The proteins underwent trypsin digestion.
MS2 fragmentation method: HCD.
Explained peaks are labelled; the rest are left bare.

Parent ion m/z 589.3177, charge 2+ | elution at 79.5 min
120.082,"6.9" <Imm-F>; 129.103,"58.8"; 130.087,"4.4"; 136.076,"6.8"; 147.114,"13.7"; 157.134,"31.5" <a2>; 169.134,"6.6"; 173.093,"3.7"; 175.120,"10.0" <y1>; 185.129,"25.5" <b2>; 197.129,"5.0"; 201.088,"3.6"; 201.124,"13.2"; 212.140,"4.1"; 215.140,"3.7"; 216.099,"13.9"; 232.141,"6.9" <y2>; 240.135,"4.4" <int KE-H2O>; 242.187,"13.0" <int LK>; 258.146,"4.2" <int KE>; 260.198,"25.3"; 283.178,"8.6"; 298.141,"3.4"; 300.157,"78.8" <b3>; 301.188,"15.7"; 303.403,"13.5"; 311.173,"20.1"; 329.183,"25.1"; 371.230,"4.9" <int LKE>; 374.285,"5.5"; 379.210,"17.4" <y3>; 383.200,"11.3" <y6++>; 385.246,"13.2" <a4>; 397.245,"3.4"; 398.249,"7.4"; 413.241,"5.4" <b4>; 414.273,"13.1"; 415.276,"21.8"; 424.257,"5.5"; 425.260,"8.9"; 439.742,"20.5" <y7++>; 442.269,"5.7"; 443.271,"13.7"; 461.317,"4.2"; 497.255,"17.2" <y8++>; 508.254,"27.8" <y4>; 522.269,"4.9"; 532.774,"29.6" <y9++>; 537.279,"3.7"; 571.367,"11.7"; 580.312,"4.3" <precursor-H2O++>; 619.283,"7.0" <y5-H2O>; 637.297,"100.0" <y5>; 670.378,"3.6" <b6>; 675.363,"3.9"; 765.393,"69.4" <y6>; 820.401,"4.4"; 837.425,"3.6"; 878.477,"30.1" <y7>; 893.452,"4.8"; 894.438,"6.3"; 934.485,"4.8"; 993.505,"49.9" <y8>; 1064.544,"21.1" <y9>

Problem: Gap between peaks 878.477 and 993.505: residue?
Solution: Delta = 115.028; match: aspartate (D) (residue mass 115.027).

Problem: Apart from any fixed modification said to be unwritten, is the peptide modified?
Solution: Negative.

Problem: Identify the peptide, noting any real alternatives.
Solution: IADLKEEFGR (prob. 99%)

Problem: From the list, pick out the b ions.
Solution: b2, b3, b4 and b6.

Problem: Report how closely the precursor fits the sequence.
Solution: Since the calculated m/z is 589.3142, the error works out to +5.9 ppm.

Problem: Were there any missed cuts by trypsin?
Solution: missed=1; after K5.

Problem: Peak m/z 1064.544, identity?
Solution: m/z 1064.544, ion y9, the last 9 residues (ADLKEEFGR), charge 1+.